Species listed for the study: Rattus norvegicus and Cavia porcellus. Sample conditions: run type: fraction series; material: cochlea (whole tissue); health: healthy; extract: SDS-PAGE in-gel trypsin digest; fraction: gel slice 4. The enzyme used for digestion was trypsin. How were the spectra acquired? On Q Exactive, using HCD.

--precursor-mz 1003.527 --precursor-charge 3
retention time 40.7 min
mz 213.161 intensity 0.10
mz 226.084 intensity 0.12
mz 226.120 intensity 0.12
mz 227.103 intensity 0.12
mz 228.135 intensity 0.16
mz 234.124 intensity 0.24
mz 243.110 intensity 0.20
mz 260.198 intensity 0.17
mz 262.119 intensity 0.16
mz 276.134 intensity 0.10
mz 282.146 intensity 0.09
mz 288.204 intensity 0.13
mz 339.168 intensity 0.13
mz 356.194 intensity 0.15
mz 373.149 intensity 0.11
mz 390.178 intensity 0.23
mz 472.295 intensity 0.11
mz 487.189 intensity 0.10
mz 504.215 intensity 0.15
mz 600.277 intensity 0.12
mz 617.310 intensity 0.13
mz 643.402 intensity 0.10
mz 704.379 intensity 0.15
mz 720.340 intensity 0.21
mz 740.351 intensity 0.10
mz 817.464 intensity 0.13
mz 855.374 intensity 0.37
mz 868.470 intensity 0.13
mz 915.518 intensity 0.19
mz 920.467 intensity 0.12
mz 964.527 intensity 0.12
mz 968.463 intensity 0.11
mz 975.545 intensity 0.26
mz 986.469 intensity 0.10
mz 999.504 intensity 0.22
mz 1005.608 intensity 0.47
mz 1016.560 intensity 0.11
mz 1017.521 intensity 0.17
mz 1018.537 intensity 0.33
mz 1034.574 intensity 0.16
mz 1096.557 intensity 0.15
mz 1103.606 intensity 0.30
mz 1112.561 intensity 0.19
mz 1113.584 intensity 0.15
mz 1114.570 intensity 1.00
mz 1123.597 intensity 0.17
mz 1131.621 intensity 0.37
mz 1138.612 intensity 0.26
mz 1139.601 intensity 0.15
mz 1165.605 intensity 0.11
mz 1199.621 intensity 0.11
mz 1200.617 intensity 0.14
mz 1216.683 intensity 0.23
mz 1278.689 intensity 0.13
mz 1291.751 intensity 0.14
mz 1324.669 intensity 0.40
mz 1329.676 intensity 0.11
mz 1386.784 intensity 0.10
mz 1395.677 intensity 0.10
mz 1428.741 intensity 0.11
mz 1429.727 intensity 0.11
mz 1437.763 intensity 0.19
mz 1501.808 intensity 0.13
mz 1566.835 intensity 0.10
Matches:
#1 NFQNIFPPSATLHLSNIPPSISEEDLK, highly likely, 90%
Molecular formula: C136H210N34O43
Explained intensity: 35%
Bond coverage: 10 of 26
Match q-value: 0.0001
Protein: Polypyrimidine tract-binding protein 1 (PTBP1, A0A286XA15)
Protein positions: 471-497
Taxon: Cavia porcellus
Measured neutral mass: 3007.559 Da
Fragment annotation: a2 234.124, y2 260.198, b2 262.119, int(PPS) 282.146, int(QNI) 356.194, b3-NH3 373.149, b3 390.178, b4-NH3 487.189, b4 504.215, b5-NH3 600.277, b5 617.310, y6 720.340, y8 920.467, y9-H2O 999.504, y9 1017.521, y10-H2O 1096.557, y10 1114.570, y12-NH3 1324.669, y13 1428.741